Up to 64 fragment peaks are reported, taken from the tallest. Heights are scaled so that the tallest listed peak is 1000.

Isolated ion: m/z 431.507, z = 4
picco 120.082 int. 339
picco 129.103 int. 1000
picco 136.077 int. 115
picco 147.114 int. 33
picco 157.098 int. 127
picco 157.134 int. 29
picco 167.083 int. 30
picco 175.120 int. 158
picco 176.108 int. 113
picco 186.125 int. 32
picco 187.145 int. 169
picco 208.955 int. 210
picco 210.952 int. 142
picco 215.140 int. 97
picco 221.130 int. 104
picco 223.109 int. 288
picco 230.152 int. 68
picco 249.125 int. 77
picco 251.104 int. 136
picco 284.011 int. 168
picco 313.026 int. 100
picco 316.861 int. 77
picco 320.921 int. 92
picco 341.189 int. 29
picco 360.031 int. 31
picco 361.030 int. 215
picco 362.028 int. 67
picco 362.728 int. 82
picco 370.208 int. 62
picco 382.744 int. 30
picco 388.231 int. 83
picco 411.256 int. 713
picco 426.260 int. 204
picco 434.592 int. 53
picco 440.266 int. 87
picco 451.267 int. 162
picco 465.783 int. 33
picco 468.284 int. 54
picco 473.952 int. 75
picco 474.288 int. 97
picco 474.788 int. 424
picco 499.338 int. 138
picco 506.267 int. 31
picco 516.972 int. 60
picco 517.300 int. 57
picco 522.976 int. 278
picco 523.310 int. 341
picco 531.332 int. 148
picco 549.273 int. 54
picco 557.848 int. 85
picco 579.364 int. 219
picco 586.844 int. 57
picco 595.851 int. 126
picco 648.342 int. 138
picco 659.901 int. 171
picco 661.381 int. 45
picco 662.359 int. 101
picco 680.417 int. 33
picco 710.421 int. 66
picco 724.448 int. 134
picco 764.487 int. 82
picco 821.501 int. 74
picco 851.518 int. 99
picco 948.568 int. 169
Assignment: GVFTKELPSGKKYLR
How sure: 99%
Calculated monoisotopic mass: 1721.9828 Da
Protein match: Peroxiredoxin-6 (PRDX6, P30041)
Protein positions: 205-219
Neutral mass: 1721.999 Da
Order not shown by the fragments: G1-V2, G10-K11, Y13-L14
Peak assignments:
175.120	y1
451.267	y3
579.364	y4
764.487	y6
382.744	y6²⁺
851.518	y7
426.260	y7²⁺
948.568	y8
474.788	y8²⁺
316.861	y8³⁺
531.332	y9²⁺
595.851	y10²⁺
659.901	y11²⁺
440.266	y11³⁺
710.421	y12²⁺
473.952	y12³⁺
522.976	y13³⁺
157.098	b2
662.359	b6
516.972	b14³⁺
465.783	y8-H2O²⁺
586.844	y10-H2O²⁺
129.103	a2
186.125	internal GK
221.130	internal FT-CO
230.152	internal TK
249.125	internal FT
370.208	internal PSGK
468.284	internal KELP
506.267	internal FTKE
120.082	imm. F
136.077	imm. Y
474.288	y12³⁺ 13C
523.310	y13³⁺ 13C

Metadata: Sampled organism(s): Homo sapiens. Protein cleavage by trypsin. Fragmentation = HCD.